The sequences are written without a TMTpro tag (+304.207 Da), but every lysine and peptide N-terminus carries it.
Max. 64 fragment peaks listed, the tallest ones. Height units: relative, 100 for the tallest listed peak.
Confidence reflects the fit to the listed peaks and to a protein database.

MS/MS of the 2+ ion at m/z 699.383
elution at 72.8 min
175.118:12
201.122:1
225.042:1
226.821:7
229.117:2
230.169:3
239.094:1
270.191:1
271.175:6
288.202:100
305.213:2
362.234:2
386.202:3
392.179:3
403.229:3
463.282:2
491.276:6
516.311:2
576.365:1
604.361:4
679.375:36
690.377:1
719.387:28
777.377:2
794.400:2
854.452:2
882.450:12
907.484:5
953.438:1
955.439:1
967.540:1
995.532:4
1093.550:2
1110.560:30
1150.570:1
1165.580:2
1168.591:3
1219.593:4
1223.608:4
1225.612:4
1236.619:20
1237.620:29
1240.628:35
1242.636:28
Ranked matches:
* GELDYLDLR: 0.50
* GELDYIDLR: 0.50
I/L variants: identical fragment masses.
Interpreted peaks, assuming the first: 175.118 y1, 201.122 internal LD-CO, 229.117 internal LD, 270.191 y2-H2O, 271.175 y2-NH3, 288.202 y2, 305.213 tag ion, 362.234 b1, 386.202 y3-NH3, 392.179 internal LDY, 403.229 y3, 463.282 a2, 491.276 b2, 516.311 y4, 576.365 a3, 604.361 b3, 679.375 y5, 690.377 parent-H2O++, 719.387 b4, 777.377 y6-NH3, 794.400 y6, 854.452 a5, 882.450 b5, 907.484 y7, 967.540 a6, 995.532 b6, 1110.560 b7

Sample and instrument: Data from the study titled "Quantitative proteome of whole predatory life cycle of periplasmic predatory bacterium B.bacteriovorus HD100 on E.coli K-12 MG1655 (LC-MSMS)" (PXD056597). Organism(s): Bdellovibrio bacteriovorus HD100. Experimental condition: strain: HD100 and K-12 MG1655; material: cell pellet; genotype: wild type; medium: Ca/HEPES buffer. Digestion: trypsin. For these measurements the instrument was Orbitrap Fusion Lumos.